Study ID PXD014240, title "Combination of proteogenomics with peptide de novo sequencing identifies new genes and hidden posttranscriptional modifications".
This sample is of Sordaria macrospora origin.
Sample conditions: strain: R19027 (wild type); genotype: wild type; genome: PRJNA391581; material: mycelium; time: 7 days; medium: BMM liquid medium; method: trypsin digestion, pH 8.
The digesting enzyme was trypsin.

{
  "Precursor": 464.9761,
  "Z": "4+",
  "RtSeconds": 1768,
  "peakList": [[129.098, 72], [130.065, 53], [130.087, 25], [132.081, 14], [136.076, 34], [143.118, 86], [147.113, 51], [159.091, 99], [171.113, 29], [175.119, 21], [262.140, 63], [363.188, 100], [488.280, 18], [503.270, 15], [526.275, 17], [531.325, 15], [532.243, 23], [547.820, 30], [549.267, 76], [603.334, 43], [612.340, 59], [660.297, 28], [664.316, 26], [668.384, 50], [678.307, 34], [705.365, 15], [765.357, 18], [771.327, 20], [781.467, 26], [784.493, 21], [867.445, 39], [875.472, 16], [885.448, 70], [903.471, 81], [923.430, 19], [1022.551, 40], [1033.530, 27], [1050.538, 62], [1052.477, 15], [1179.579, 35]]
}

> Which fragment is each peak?
y1 147.113
y2 262.140
y3 363.188
y4 549.267
y5 678.307
b5 705.365
b7 903.471
b8 1050.538
b9 1179.579
y1-NH3 130.087
y4-NH3 532.243
y5-H2O 660.297
a7 875.472
imm. Y 136.076
imm. W 159.091

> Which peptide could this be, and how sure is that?
* KQYREPTFEEWTDK | 99%

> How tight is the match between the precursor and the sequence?
Compared with the calculated m/z (464.9758), the error amounts to +0.7 ppm.

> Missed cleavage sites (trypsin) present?
2 in total, after K1 and R4.